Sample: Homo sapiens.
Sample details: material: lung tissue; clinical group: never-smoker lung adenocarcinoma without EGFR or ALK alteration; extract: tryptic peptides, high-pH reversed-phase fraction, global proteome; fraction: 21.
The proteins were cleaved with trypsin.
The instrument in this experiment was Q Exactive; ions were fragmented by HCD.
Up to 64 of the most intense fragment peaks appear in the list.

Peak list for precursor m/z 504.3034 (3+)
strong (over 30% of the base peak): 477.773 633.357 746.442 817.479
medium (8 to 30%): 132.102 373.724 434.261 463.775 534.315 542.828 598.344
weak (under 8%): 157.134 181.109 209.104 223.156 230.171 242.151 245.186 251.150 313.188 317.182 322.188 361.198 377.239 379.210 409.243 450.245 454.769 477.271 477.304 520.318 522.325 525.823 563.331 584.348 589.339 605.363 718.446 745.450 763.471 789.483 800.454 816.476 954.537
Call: [TMT6plex]-FGAQLAHIQALI
Reliability: firm
Competing matches: none
Molecular formula: C68[13C]4H116N17[15N]O17; Mass error: +0.9 ppm; Bond coverage: 10 of 11; Protein match: Keratin, type I cytoskeletal 19 (KRT19, P08727); Residues: 331-342; Organism: Homo sapiens; Neutral mass: 1509.888 Da; Termini: one end was not made by the enzyme; Stretches of unproven order: A3-Q4
Peaks accounted for: y1 (132.102) | int AH-CO (181.109) | int AH (209.104) | int HI-CO (223.156) | cleaved tag (230.171) | int QL (242.151) | y2 (245.186) | int HI (251.150) | int AQL (313.188) | int LAH (322.188) | b1 (377.239) | int HIQ (379.210) | b2 (434.261) | int QLAH (450.245) | a3 (477.304) | b7 2+ (477.773) | b8 2+ (534.315) | b9-H2O 2+ (589.339) | b9 2+ (598.344) | a4 (605.363) | b4 (633.357) | a5 (718.446) | b5 (746.442) | a6 (789.483) | b6-NH3 (800.454) | b6 (817.479) | b7 (954.537)